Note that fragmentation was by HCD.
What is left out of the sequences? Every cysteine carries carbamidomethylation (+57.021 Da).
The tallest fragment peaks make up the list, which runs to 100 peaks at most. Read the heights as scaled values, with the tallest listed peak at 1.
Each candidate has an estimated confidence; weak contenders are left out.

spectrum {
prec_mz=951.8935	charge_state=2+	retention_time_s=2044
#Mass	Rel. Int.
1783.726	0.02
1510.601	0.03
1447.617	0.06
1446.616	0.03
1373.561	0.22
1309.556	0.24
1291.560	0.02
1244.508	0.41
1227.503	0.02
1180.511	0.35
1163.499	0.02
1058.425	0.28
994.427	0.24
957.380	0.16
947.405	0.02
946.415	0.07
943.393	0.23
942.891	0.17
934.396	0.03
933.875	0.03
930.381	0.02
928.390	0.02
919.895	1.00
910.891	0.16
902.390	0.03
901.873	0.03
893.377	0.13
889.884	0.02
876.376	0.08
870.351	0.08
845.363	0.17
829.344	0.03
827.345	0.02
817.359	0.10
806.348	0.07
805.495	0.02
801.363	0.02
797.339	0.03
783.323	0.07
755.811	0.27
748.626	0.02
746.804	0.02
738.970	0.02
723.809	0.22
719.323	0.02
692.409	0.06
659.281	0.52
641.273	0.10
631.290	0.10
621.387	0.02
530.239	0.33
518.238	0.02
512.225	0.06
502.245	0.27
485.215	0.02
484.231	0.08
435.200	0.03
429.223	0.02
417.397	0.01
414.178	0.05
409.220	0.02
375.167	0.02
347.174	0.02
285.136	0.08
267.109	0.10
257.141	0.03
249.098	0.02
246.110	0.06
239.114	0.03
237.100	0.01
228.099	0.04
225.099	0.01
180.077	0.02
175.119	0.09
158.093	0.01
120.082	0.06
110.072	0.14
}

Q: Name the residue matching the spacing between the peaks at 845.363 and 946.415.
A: Measured gap 101.052 versus residue mass 101.048: a match to threonine (T).

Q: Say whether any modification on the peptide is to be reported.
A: Yes, oxidation on M13.

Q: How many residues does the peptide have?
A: Peptide length = 16 residues.

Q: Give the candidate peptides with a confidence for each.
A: SGTFHEWTSSSNM(ox)MER
Posterior probability: 0.90
Other possibilities: SGTFHEWTSSSNMM(ox)ER - 0.10

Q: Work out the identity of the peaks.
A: 110.072: imm. H, 120.082: imm. F, 158.093: y1-NH3, 175.119: y1, 228.099: b3-H2O, 239.114: HE-CO internal, 246.110: b3, 249.098: HE-H2O internal, 257.141: FH-CO internal, 267.109: HE internal, 285.136: FH internal, 375.167: b4-H2O, 414.178: FHE internal, 435.200: y3, 502.245: a5, 512.225: b5-H2O, 518.238: y4-CH4SO, 530.239: b5, 631.290: a6, 641.273: b6-H2O, 659.281: b6, 723.809: y12-CH4SO^2, 746.804: y12-H2O^2, 755.811: y12^2, 783.323: y6, 806.348: y7-CH4SO, 827.345: b7-H2O, 829.344: y13^2, 845.363: b7, 870.351: y7, 893.377: y8-CH4SO, 919.895: precursor-CH4SO^2, 928.390: b8-H2O, 942.891: precursor-H2O^2, 943.393: precursor-NH3^2, 946.415: b8, 957.380: y8, 994.427: y9-CH4SO, 1058.425: y9, 1180.511: y10-CH4SO, 1244.508: y10, 1309.556: y11-CH4SO, 1373.561: y11, 1446.616: y12-CH4SO, 1510.601: y12

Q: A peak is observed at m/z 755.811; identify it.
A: The peak at m/z 755.811 is y12^2: the last 12 residues (HEWTSSSNMMER), charge 2+.

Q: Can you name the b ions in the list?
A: b3, b5, b6, b7 and b8.

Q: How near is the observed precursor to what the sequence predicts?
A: The expected m/z is 951.8909, making the error +2.7 ppm.

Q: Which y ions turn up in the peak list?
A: y1, y3, y6, y7, y8, y9, y10, y11, y12 and y13.